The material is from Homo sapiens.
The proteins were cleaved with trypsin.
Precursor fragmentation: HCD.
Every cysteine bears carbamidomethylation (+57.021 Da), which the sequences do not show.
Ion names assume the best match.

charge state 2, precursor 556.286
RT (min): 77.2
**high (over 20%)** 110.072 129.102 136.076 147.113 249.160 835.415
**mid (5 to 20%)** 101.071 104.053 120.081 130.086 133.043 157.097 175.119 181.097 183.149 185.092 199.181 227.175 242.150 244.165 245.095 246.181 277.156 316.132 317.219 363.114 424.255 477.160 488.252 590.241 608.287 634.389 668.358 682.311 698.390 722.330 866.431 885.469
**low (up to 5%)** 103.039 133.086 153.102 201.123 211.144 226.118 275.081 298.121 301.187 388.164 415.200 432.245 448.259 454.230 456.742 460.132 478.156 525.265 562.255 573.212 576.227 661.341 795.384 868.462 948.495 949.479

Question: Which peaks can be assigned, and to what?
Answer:
104.05 → imm. M
129.10 → y1-H2O
130.09 → y1-NH3
133.04 → imm. C(cam)
136.08 → imm. Y
147.11 → y1
199.18 → int IL-CO
227.18 → int IL
246.18 → y2
249.16 → a2
275.08 → int NC
277.16 → b2
317.22 → y3
363.11 → int CMA
388.16 → int LNC
448.26 → y4
477.16 → int NCMA
608.29 → y5
722.33 → y6
835.42 → y7
948.50 → y8

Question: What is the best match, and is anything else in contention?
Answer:
1. YILNCMAVK - near certain

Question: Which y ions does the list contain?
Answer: y1, y2, y3, y4, y5, y6, y7 and y8.

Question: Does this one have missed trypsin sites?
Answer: It has none.